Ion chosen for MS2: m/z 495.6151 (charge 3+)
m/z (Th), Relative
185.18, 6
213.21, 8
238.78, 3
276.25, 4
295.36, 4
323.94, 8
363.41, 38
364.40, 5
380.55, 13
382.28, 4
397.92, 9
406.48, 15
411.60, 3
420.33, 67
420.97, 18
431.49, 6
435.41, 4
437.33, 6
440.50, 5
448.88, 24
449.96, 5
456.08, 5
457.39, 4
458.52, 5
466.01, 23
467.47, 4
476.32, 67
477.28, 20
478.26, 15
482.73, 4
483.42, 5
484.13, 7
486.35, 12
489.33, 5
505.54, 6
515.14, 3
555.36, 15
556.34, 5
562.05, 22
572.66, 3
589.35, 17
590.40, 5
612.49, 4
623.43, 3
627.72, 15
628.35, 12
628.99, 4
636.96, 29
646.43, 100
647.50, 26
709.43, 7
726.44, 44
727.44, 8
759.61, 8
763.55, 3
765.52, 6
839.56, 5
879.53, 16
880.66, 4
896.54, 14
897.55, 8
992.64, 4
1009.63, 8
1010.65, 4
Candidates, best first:
* VIDQVGNLGILSEK	0.99
Chemical formula: C65H113N17O22; Intensity explained: 76%; Backbone bonds with an ion: 9 of 13; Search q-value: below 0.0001; Order taken from the database: V1-I2, D3-V5, E13-K14
Peak annotations: 276.25 -> y2, 476.32 -> y4, 238.78 -> y4 2+, 589.35 -> y5, 295.36 -> y5 2+, 646.43 -> y6, 323.94 -> y6 2+, 759.61 -> y7, 380.55 -> y7 2+, 437.33 -> y8 2+, 466.01 -> y9 2+, 636.96 -> y12 2+, 213.21 -> b2, 555.36 -> b5, 612.49 -> b6, 726.44 -> b7, 839.56 -> b8, 420.33 -> b8 2+, 896.54 -> b9, 448.88 -> b9 2+, 1009.63 -> b10, 562.05 -> b11 2+, 709.43 -> b7-NH3, 879.53 -> b9-NH3, 185.18 -> a2, 363.41 -> y3 or b7 2+, 477.28 -> y4 isotope, 556.34 -> b5 isotope, 590.40 -> y5 isotope, 647.50 -> y6 isotope, 727.44 -> b7 isotope, 880.66 -> b9-NH3 isotope, 897.55 -> b9 isotope, 1010.65 -> b10 isotope

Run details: Species in the dataset: Bathymodiolus thermophilus and Bathymodiolus azoricus. The sample: material: gill tissue. The peptides result from digestion with trypsin. The fragment scans are low resolution (about ±0.5 m/z).